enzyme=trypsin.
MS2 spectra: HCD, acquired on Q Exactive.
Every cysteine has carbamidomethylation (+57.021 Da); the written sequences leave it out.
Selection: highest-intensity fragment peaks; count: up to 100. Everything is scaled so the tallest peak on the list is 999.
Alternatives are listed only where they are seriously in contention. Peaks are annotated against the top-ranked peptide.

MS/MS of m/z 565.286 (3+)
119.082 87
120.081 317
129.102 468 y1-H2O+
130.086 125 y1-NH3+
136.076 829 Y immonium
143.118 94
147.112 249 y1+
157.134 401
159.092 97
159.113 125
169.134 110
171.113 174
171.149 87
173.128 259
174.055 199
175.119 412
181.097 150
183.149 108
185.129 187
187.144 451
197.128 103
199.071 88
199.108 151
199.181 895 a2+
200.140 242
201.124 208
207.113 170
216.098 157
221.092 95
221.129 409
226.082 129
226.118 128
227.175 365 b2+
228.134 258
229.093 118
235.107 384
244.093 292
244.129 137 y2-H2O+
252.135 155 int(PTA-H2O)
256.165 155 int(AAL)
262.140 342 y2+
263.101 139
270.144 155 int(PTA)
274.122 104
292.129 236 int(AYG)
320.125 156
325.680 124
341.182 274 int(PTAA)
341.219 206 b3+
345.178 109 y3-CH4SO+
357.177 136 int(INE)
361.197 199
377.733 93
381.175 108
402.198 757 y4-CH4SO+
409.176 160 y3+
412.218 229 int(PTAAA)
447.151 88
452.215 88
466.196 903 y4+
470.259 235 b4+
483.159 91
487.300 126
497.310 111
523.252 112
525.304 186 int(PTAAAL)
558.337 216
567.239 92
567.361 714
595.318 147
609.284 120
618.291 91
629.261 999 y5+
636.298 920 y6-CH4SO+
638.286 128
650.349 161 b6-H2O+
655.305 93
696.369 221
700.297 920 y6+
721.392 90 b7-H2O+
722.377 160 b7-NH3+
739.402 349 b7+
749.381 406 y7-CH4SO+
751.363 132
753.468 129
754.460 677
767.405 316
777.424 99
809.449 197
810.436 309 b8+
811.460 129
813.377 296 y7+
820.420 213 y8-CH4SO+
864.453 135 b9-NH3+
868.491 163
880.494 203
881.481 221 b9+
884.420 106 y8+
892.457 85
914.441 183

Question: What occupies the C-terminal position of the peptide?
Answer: Lysine, symbol K.

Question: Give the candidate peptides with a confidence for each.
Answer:
#1 IINEPTAAALAYGM(ox)DK, probability 99%

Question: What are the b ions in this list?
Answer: b2, b3, b4, b7, b8 and b9.

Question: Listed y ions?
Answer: y1, y2, y3, y4, y5, y6, y7 and y8.

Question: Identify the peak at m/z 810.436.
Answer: The signal at m/z 810.436 is annotated b8+: the first 8 residues (IINEPTAA), charge 1+.